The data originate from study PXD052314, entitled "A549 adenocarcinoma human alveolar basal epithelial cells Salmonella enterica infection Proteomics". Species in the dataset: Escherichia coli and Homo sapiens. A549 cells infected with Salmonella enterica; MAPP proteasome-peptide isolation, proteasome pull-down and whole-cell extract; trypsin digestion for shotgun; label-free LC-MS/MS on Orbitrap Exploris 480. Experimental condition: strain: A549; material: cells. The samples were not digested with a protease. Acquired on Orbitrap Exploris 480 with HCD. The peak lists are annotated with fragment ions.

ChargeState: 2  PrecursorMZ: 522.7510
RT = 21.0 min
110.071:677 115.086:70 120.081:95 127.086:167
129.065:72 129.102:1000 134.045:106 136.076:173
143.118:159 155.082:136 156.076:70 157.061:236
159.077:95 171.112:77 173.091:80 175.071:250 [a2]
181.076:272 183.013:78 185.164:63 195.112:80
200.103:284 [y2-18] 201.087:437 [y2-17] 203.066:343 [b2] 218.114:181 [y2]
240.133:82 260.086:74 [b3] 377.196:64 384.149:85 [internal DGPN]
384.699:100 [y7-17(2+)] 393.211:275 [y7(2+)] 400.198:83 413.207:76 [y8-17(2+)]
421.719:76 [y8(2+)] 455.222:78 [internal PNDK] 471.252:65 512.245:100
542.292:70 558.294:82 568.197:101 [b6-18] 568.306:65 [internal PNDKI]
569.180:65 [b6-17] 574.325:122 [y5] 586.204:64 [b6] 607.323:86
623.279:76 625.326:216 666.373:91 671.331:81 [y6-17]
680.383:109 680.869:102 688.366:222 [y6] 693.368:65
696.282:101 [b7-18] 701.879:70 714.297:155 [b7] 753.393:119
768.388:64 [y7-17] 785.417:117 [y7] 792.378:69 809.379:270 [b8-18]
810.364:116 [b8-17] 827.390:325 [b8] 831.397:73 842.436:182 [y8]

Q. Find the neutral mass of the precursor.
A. Evaluating 2 × (m/z − 1.00728) gives 1043.487 Da.

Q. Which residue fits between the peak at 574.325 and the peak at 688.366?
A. For a gap of 114.041, the match is asparagine (N), with residue mass 114.043.

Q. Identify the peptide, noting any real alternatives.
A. SDGPNDKIQA
Estimated confidence: 0.99